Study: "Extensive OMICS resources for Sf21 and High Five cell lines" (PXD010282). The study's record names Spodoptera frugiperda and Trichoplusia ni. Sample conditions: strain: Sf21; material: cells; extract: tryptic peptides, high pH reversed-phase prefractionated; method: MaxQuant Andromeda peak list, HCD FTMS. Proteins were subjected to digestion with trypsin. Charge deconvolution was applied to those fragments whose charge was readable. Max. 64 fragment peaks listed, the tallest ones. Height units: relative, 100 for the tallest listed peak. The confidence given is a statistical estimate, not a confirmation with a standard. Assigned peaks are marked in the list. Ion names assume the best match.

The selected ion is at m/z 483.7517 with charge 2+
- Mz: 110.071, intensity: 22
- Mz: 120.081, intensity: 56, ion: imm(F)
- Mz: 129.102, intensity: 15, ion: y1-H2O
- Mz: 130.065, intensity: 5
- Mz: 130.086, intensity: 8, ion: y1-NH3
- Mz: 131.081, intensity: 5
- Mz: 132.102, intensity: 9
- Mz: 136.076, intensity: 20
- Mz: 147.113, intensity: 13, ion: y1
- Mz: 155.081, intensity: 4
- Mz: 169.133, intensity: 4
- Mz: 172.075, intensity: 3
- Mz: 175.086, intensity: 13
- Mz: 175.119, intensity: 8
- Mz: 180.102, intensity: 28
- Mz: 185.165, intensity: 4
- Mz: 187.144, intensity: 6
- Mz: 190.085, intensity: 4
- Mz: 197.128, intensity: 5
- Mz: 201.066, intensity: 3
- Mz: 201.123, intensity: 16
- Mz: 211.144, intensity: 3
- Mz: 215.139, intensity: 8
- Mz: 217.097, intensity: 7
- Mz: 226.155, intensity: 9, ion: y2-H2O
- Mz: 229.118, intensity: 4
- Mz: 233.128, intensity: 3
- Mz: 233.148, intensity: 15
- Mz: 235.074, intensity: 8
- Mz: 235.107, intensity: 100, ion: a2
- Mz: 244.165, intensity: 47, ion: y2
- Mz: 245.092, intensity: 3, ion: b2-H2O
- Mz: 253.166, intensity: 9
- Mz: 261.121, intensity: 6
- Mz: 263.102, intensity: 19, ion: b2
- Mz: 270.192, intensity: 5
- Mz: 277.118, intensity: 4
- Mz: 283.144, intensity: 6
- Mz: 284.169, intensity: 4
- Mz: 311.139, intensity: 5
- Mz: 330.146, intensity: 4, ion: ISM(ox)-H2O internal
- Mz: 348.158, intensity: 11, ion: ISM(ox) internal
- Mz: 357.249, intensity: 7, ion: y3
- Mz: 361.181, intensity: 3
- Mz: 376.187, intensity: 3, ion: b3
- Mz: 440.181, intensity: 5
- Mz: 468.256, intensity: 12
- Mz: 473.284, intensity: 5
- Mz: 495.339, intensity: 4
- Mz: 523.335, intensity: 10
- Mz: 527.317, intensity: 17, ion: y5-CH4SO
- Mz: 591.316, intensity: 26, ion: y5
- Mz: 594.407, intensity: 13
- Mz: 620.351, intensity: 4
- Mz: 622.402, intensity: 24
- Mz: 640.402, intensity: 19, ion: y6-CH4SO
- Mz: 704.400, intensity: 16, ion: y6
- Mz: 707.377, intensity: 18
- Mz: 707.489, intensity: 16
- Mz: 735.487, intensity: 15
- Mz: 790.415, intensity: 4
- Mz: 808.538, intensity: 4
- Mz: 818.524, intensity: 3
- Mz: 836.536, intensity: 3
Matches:
* DFISM(ox)LPK [99%]
PTMs: oxidation on M5; Molecular formula: C44H71N9O13S; Calculated mass: 965.4892 Da; Precursor mass error: -0.4 ppm; Share of listed intensity explained: 49%; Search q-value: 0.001; Neutral mass: 965.489 Da; Residues the ladder does not order: D1-F2, S4-M5